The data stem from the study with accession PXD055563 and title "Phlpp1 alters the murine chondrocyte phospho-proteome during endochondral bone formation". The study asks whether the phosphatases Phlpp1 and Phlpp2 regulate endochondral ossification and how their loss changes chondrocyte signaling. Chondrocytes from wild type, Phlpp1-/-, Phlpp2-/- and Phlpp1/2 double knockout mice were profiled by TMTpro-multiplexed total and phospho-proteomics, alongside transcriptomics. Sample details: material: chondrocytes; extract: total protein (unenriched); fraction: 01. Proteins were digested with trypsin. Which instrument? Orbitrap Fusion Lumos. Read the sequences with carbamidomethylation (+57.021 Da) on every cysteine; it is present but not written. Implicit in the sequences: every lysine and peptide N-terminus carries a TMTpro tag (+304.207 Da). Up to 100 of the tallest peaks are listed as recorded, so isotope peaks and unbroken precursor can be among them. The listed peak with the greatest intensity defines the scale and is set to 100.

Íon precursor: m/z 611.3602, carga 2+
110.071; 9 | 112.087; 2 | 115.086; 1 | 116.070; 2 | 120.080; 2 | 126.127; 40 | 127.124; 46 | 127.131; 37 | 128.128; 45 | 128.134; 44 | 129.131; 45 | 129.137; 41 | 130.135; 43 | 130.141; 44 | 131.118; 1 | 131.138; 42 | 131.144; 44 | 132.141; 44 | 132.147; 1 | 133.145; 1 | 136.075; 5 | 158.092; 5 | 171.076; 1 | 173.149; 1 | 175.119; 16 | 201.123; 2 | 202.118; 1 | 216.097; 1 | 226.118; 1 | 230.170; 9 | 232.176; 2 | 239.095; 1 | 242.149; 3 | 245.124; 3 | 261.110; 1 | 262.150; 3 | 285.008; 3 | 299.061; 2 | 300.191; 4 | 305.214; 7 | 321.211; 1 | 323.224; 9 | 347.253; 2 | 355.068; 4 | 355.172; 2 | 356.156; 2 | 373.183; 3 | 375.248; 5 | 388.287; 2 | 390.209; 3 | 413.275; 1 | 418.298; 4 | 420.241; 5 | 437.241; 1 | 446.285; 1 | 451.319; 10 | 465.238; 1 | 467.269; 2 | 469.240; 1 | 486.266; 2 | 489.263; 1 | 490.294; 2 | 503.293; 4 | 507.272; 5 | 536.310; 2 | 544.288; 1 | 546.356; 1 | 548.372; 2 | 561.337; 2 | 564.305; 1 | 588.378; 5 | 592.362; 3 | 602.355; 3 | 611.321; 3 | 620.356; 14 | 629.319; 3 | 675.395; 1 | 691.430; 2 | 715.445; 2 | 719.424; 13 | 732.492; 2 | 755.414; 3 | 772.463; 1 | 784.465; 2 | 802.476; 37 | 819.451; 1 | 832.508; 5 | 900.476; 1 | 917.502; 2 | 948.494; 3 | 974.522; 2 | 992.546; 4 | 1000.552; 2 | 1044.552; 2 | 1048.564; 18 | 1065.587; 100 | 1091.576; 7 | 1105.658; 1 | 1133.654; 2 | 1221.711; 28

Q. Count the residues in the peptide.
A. Length: 8 residues.

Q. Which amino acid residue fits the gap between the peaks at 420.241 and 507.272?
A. They sit 87.031 apart, and that matches serine (S) (residue mass 87.032).

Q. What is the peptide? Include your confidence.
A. {"DSLVLQSR": "99%"}

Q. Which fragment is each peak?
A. 127.124 (tag reporter), 128.128 (tag reporter), 129.131 (tag reporter), 131.144 (tag reporter), 130.141 (tag reporter), 128.134 (tag reporter), 132.141 (tag reporter), 130.135 (tag reporter), 131.138 (tag reporter), 129.137 (tag reporter), 126.127 (tag reporter), 802.476 (y7), 127.131 (tag reporter), 1221.711 (p), 175.119 (y1), 620.356 (b3), 719.424 (b4), 305.214 (tag ion), 420.241 (b1), 832.508 (b5), 158.092 (y1-NH3), 507.272 (b2), 503.293 (y4), 300.191 (int SLV), 262.150 (y2), 592.362 (a3), 373.183 (y3-NH3), 602.355 (y5), 390.209 (y3), 245.124 (y2-NH3), 715.445 (y6), 486.266 (y4-NH3), 691.430 (a4), 784.465 (y7-H2O), 112.087 (imm R-NH3), 132.147 (tag reporter), 133.145 (tag reporter), 413.275 (int SLVL), 489.263 (b2-H2O)

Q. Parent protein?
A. Probable cytosolic iron-sulfur protein assembly protein CIAO1 (Ciao1, Q99KN2), residues 3 to 10.

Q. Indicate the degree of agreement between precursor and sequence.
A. Error +0.7 ppm vs. calculated m/z 611.3597.